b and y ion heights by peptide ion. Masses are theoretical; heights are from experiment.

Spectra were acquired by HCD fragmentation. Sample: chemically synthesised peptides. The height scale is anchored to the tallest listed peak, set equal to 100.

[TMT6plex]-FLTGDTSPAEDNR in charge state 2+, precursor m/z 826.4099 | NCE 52
175.119	64	y1
289.162	100	y2
377.239	81	b1
404.189	6	y3
490.323	25	b2
533.231	2	y4
591.370	8	b3
648.392	6	b4
701.321	3	y6
763.419	20	b5
864.466	2	b6
889.401	1	y8

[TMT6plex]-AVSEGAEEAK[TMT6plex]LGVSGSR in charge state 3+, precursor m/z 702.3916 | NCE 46
175.119	38	y1
262.151	5	y2
301.207	100	b1
319.172	9	y3
400.276	43	b2
406.204	15	y4
487.308	18	b3
505.273	5	y5
516.822	3	y8 2+
552.340	9	y9 2+
562.294	21	y6
616.350	16	b4
616.862	4	y10 2+
673.372	26	b5
675.378	15	y7
681.383	1	y11 2+
715.898	9	b10 2+
716.901	2	y12 2+
744.409	15	b6
745.412	7	y13 2+
772.440	3	b11 2+
800.951	4	b12 2+
809.934	1	y14 2+
853.450	3	y15 2+
873.452	12	b7
902.984	1	y16 2+
966.028	1	b16 2+
1002.494	8	b8
1032.636	2	y8
1073.531	4	b9
1103.673	4	y9
1232.716	2	y10
1489.817	2	y13

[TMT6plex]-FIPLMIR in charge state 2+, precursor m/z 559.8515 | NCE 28
175.119	100	y1
288.203	5	y2
377.239	36	b1
490.323	58	b2
629.380	34	y5
700.460	20	b4
742.464	14	y6
831.500	36	b5
944.584	20	b6

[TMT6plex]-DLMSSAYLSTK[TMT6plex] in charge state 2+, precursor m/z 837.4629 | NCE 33
345.197	67	b1
376.276	100	y1
458.281	51	b2
477.323	29	y2
564.355	58	y3
589.322	52	b3
676.354	26	b4
677.440	29	y4
763.386	27	b5
834.423	45	b6
840.503	42	y5
911.540	16	y6
997.486	41	b7
998.572	25	y7
1085.604	40	y8
1110.570	31	b8
1197.602	12	b9
1216.645	22	y9
1329.729	17	y10

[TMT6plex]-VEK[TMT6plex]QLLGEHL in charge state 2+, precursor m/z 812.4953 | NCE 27
269.161	31	y2
329.239	6	b1
398.203	3	y3
455.225	17	y4
458.281	7	b2
528.845	5	b5 2+
568.309	7	y5
585.387	13	b6 2+
613.897	5	b7 2+
648.380	2	y9 2+
678.419	44	b8 2+
681.393	3	y6
746.948	100	b9 2+
809.452	2	y7
815.539	3	b3
943.598	4	b4
1056.682	5	b5
1166.709	3	y8
1169.766	9	b6
1226.787	2	b7
1295.752	3	y9
1355.830	12	b8

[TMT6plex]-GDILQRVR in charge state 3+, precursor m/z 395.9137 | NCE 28
175.119	19	y1
274.187	5	y2
279.677	2	y4 2+
287.192	1	b1
336.219	2	y5 2+
392.761	100	y6 2+
402.219	83	b2
430.288	1	y3
450.275	1	y7 2+
456.777	16	b6 2+
506.311	6	b7 2+
515.303	65	b3
558.347	2	y4
628.387	6	b4
671.431	1	y5

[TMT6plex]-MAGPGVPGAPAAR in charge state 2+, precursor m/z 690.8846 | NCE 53
175.119	78	y1
246.156	11	y2
317.193	3	y3
361.211	100	b1
398.227	8	y9 2+
414.246	24	y4
432.248	52	b2
485.283	6	y5
489.269	71	b3
542.305	5	y6
586.322	8	b4
639.357	23	y7
643.344	65	b5
738.426	2	y8
742.412	14	b6
892.500	2	y10
949.521	2	y11
1020.559	2	y12